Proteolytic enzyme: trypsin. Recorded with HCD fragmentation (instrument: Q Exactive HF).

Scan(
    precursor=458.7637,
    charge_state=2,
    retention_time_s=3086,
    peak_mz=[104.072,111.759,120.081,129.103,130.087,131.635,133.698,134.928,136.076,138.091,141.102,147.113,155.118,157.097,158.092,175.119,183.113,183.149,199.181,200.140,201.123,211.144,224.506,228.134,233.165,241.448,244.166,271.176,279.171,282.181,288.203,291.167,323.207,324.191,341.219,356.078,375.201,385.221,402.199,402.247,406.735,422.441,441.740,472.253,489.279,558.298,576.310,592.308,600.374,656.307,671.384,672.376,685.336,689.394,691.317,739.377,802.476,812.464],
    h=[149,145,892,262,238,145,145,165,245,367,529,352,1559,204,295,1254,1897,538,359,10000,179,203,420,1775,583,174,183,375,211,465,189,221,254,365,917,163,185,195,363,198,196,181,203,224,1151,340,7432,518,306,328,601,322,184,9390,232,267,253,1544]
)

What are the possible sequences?
NLLSSNLR
Est. probability: 99%

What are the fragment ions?
y1-NH3+: 158.092
y1+: 175.119
int. LS-H2O: 183.113
a2+: 200.140
int. LS: 201.123
b2+: 228.134
y2-NH3+: 271.176
y2+: 288.203
b3-H2O+: 323.207
b3-NH3+: 324.191
b3+: 341.219
y3-NH3+: 385.221
int. LSSN: 402.199
y3+: 402.247
y4-NH3+: 472.253
y4+: 489.279
y5-H2O+: 558.298
y5+: 576.310
y6-H2O+: 671.384
y6+: 689.394
y7+: 802.476

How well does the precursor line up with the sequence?
The error is -1.0 ppm, given a calculated m/z of 458.7642.

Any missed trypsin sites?
No site was missed.

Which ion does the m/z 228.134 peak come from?
Peak at m/z 228.134, assigned b2+: the first 2 residues (NL), charge 1+.